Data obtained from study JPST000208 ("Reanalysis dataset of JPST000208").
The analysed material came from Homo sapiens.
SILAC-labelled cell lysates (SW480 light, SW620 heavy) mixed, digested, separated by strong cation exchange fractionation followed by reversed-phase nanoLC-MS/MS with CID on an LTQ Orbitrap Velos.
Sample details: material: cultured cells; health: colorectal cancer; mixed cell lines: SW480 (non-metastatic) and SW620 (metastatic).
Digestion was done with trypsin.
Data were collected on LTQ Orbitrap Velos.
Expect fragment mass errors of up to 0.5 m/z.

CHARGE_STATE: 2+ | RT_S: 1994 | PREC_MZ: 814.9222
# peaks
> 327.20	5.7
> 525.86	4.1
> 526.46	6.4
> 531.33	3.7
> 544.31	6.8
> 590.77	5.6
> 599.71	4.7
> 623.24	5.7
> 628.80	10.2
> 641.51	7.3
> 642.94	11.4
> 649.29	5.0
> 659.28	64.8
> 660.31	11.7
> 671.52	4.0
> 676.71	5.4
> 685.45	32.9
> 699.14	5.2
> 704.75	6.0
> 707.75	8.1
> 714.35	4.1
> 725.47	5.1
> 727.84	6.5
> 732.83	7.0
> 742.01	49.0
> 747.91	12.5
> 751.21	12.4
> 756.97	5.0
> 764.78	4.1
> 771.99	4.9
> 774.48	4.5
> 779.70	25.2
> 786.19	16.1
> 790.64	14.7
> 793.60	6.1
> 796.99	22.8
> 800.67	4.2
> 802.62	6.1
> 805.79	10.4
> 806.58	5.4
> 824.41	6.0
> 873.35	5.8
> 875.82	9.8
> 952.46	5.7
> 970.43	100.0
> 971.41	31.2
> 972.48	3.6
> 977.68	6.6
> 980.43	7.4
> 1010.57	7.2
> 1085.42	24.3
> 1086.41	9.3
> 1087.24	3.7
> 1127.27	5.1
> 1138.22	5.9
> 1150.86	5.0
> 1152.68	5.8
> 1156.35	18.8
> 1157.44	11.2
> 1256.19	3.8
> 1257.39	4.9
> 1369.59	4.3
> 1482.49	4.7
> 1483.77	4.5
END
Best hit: AGSEKADPSHFELLK - 0.99
PTMs: none
Calculated monoisotopic mass: 1627.8206 Da
Mass error: +5.7 ppm
Explained intensity: 67%
Cleavages seen: 13 of 14
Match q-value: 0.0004
Source protein: Ribosomal protein S6 kinase alpha-1 (RPS6KA1, Q15418)
Peaks accounted for: 327.20 b4-H2O; 544.31 b6; 628.80 b12++; 642.94 y11++; 649.29 y5; 659.28 b7; 660.31 b7 iso1; 685.45 b13++; 707.75 y12++; 742.01 b14++ or y13-H2O++; 751.21 y13++; 779.70 y14++; 786.19 y6; 805.79 prec-H2O++; 873.35 y7; 970.43 y8; 971.41 y8 iso1; 980.43 b10; 1085.42 y9; 1086.41 y9 iso1; 1127.27 b11; 1156.35 y10; 1157.44 y10 iso1; 1369.59 b13; 1483.77 y13-NH3